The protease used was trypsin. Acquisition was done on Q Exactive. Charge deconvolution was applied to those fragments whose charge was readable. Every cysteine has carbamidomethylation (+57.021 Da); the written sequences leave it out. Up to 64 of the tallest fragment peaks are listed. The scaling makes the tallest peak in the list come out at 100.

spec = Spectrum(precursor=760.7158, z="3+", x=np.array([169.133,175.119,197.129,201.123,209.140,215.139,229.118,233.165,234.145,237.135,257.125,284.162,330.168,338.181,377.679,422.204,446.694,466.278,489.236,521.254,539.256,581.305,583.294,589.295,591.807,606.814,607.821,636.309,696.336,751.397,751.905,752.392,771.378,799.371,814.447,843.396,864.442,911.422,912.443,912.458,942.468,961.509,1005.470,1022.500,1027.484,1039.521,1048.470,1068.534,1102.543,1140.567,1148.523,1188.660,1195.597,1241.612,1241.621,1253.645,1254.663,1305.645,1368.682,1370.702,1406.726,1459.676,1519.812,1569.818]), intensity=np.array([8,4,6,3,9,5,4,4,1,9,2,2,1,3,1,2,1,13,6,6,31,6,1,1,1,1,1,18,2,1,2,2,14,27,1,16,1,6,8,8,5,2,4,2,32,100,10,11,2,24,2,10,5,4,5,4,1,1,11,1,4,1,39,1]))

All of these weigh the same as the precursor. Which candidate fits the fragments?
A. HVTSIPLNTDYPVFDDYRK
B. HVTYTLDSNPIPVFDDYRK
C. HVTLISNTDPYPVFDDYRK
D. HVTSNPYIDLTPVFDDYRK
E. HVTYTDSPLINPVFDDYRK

Option D. Tally of matched b and y ions: 11 for A, 11 for B, 11 for C, 19 for D and 11 for E.

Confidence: high, 99%
Marked peaks:
| m/z | ion |
|---|---|
| 169.133 | internal PV-28 |
| 197.129 | internal PV |
| 201.123 | internal VT |
| 209.140 | a2 |
| 215.139 | internal LT |
| 229.118 | internal ID |
| 237.135 | b2 |
| 330.168 | internal DLT |
| 338.181 | b3 |
| 422.204 | y6^2 |
| 466.278 | y3 |
| 489.236 | internal PYID |
| 539.256 | b5 |
| 581.305 | y4 |
| 636.309 | b6 |
| 696.336 | y5 |
| 771.378 | a7 |
| 799.371 | b7 |
| 843.396 | y6 |
| 912.458 | b8 |
| 942.468 | y7 |
| 1022.500 | y17^2 |
| 1027.484 | b9 |
| 1039.521 | y8 |
| 1140.567 | b10 |
| 1241.612 | b11 |
| 1253.645 | y10 |
| 1368.682 | y11 |